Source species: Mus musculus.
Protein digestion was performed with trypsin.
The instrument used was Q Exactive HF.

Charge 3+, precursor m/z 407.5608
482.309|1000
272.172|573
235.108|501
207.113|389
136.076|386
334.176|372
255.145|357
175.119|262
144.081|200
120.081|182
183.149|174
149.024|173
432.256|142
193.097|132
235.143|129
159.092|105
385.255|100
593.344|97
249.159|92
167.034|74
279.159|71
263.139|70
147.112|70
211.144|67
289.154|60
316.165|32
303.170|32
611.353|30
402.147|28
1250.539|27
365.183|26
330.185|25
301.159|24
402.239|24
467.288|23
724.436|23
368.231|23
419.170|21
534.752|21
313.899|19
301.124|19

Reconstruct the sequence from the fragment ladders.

Precursor m/z = 407.5608, charge = 3+, neutral mass = 1219.661 Da.

Series: y; read from: C-terminus; start: water plus a proton (19.018):
y1 175.119: +156.101 = R
y2 272.172: +97.053 = P
y3 385.255: +113.083 = L/I
y4 482.309: +97.054 = P
y5 611.353: +129.044 = E
y6 724.436: +113.083 = L/I
Remainder from the last y ion to MH+: 496.23 = a stretch that the mass alone does not identify

For the b series, read from the N-terminus and start from a proton (1.007):
b2 235.108: +234.101 = maybe A + Y, or F + S, or H + P; order not shown
b3 334.176: +99.068 = V

Between the cleavages of b 334.176 and y 724.436, by the precursor mass: 163.06 = Y

The steps fix (234.101 Da)VYLEPLPR, where a mass stands for residues that they leave open. Read L as L or I.

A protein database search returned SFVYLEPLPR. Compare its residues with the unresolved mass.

SF accounts for the 234.101 gap (calc. 234.100).
Calculated mass 1219.660 Da; observed 1219.661 Da.

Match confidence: very strong
Peak identities: 175.119: y1 +R | 272.172: y2 +P | 385.255: y3 +L | 482.309: y4 +P | 611.353: y5 +E | 724.436: y6 +L | 235.108: b2 +SF | 334.176: b3 +V | 255.145: y2-NH3 | 368.231: y3-NH3 | 593.344: y5-H2O | 316.165: b3-H2O | 207.113: a2 | 183.149: internal PL-CO | 211.144: internal PL | 235.143: internal VY-CO | 263.139: internal VY | 120.081: imm F | 136.076: imm Y